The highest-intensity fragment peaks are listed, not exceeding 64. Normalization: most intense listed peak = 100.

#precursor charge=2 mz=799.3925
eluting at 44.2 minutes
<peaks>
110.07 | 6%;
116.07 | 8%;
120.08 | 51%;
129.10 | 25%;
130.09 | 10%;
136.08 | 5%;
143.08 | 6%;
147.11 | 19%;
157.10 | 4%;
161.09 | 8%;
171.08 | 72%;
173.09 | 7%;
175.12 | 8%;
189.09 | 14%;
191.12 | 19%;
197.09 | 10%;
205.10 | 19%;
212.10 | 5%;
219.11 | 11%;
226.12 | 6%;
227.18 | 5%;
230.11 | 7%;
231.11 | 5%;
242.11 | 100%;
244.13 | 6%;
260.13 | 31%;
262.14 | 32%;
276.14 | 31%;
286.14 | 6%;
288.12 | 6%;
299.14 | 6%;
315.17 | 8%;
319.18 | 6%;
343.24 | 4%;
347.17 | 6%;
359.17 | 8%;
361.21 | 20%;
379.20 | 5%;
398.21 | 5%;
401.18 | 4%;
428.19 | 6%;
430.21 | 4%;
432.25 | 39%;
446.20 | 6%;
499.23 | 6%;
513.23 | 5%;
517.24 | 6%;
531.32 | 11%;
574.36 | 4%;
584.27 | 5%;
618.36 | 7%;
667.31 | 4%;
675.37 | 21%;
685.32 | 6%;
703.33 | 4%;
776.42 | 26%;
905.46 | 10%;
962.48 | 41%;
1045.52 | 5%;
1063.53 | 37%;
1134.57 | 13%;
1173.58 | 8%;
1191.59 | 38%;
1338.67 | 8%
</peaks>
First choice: STAFGATGETGSVAVDK
Estimated confidence: confident
Modified residues: none | Precursor error: +4.6 ppm | Bonds covered: 15 of 16 | Protein match: S-layer protein (KsCSTR_09970, A0A6G7GLF5) | Location: 500-516 | Species: Kuenenia stuttgartiensis | Observed mass: 1596.770 Da | Cleavage: one end was not made by the enzyme
Assigned peaks:
ion	m/z
y1	147.11
y2	262.14
y3	361.21
y4	432.25
y5	531.32
y6	618.36
y7	675.37
y8	776.42
y9	905.46
y10	962.48
y11	1063.53
y12	1134.57
y13	1191.59
y14	1338.67
b2	189.09
b3	260.13
y1-H2O	129.10
y1-NH3	130.09
y2-H2O	244.13
y11-H2O	1045.52
y13-H2O	1173.58
b2-H2O	171.08
b3-H2O	242.11
b5-H2O	446.20
b6-H2O	517.24
a2	161.09
int(TA)	173.09
int(AF-CO)	191.12
int(FG)	205.10
int(GAT-H2O)	212.10
int(AF)	219.11
int(GAT)	230.11
int(AFG)	276.14
int(AVD)	286.14
int(TGE)	288.12
int(GSVA)	315.17
int(AFGA)	347.17
imm F	120.08

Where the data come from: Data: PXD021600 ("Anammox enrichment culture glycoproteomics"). Species listed for the study: Candidatus Kuenenia stuttgartensis and Candidatus Brocadia sapporoensis. Sample details: material: enrichment culture biomass. The digestion used trypsin. The mass spectrometer used was Q Exactive, with HCD as the fragmentation method.